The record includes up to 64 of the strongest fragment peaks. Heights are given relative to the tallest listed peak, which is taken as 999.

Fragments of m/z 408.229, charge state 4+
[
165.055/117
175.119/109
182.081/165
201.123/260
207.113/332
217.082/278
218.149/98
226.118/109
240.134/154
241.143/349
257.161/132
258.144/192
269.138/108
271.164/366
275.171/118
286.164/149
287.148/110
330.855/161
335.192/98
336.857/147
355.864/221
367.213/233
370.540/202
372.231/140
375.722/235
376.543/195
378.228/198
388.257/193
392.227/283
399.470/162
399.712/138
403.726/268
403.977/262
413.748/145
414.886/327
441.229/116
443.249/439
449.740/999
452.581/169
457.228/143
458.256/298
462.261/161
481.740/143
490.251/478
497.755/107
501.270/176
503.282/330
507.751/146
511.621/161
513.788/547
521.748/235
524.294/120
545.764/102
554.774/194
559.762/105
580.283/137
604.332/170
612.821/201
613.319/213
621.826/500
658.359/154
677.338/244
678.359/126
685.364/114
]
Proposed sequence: RIRDLEDKTDIQK
P(correct): 0.99
Modified residues: none | Molecular formula: C68H120N22O24 | Theoretical neutral mass: 1628.8846 Da | Cleavages seen: 7 of 12 | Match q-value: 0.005 | Source protein: Janus kinase and microtubule-interacting protein 2 (JAKMIP2, Q96AA8) | Precursor neutral mass: 1628.887 Da | Residues whose order the peaks leave open: R1-D4, L5-E6, Q12-K13
What each peak is: TD internal = 217.082; y2-H2O+ = 257.161; y2-NH3+ = 258.144; b4++ = 271.164; y2+ = 275.171; b9+++ = 376.543; y3+ = 388.257; b6++ = 392.227; precursor-H2O++++ = 403.726; precursor-H2O++++ 13C = 403.977; b10+++ = 414.886; b7-NH3++ = 441.229; b7++ = 449.740; b11+++ = 452.581; y4+ = 503.282; b8++ = 513.788; b4-NH3+ = 524.294; y5+ = 604.332; b10-H2O++ = 612.821; b10-H2O++ 13C = 613.319; b10++ = 621.826

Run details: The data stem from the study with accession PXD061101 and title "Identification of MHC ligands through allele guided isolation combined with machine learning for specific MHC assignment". Species of origin: Homo sapiens. The study tests how the acetonitrile concentration used to elute MHC class I ligands from C18 cartridges changes which ligands are recovered, including modified peptides and allele-specific ligands. Immunoprecipitated MHC eluates from one cell line lysate were split and eluted with 5%, 20%, 35%, 50% acetonitrile or a sequential mix. The data also support a new MHC class I ligand prediction algorithm. The sample: strain: LP-1; material: cell line MHC class I immunopeptides; extract: 50% acetonitrile C18 elution. Note that the peptides were measured with no protease digestion. These are HCD spectra acquired on Q Exactive.